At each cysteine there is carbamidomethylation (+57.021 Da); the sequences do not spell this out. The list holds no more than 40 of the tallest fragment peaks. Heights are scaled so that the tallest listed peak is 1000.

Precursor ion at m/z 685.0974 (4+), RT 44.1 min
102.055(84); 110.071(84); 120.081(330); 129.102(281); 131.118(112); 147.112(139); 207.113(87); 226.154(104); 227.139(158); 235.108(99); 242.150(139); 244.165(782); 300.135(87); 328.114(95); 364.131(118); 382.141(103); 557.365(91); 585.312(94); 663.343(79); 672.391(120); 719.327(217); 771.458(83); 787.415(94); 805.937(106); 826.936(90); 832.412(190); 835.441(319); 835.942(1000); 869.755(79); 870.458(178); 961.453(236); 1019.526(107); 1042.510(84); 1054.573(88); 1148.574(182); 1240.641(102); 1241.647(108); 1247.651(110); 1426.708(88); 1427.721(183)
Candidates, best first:
#1 LQEAHQQALDDLQVEEDKVNSLSK (60%)
Assignments:
102.055 imm. E
110.071 imm. H
129.102 y1-18
147.112 y1
242.150 b2
1019.526 b9
1148.574 y10
1247.651 y11

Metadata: The sample derives from Homo sapiens. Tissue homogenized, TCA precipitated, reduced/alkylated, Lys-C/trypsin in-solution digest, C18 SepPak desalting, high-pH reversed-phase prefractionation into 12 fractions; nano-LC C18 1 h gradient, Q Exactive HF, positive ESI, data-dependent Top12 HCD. Proteolysis: trypsin. Fragmentation mode: HCD.